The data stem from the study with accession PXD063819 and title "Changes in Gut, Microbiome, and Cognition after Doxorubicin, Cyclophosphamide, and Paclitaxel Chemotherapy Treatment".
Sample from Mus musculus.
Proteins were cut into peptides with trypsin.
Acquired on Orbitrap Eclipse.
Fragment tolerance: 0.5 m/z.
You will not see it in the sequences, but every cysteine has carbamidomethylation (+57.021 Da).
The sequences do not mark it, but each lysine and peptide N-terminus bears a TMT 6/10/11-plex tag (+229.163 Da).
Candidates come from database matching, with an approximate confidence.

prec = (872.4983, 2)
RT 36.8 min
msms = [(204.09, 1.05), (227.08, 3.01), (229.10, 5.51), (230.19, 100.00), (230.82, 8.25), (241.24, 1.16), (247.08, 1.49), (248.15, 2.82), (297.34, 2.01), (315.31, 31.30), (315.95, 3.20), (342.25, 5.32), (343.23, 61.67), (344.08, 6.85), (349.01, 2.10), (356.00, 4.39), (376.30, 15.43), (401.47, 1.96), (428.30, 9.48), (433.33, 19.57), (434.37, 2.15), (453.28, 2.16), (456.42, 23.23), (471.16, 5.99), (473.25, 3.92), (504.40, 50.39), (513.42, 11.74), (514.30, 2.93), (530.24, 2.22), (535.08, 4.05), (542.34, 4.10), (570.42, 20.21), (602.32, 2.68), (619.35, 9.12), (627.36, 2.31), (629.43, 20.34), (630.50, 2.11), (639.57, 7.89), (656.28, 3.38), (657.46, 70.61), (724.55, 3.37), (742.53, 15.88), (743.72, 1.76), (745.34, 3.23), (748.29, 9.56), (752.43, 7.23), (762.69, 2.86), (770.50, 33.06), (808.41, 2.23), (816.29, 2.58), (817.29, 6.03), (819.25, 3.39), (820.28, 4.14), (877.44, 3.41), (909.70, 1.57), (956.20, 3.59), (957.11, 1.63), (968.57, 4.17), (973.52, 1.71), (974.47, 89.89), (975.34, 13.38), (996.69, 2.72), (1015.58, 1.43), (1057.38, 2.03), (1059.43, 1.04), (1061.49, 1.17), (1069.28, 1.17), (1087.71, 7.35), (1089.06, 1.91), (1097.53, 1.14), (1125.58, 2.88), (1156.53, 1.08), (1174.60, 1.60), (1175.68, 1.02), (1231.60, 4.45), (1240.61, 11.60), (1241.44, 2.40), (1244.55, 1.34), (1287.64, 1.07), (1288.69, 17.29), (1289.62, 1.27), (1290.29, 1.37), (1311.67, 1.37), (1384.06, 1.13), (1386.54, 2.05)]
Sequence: LLNSLPVDDDGK
Posterior probability: 99%
Alternatives: none close
Modified residues: only the fixed ones; Chemical formula: C71[13C]8H132N16[15N]2O25; Theoretical neutral mass: 1742.9820 Da; Mass error: +0.0 ppm; Share of listed intensity explained: 58%; Bonds covered: 8 of 11; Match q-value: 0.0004
Peak identities:
315.31,a1
343.23,b1
376.30,y1
428.30,a2
433.33,y2
434.37,y2 M+1
456.42,b2
530.24,y3-18
542.34,a3
570.42,b3
629.43,a4
639.57,b4-18
657.46,b4
742.53,a5
752.43,b5-18
770.50,b5
877.44,y6
974.47,y7
975.34,y7 M+1
1087.71,y8
1288.69,y10
1289.62,y10 M+1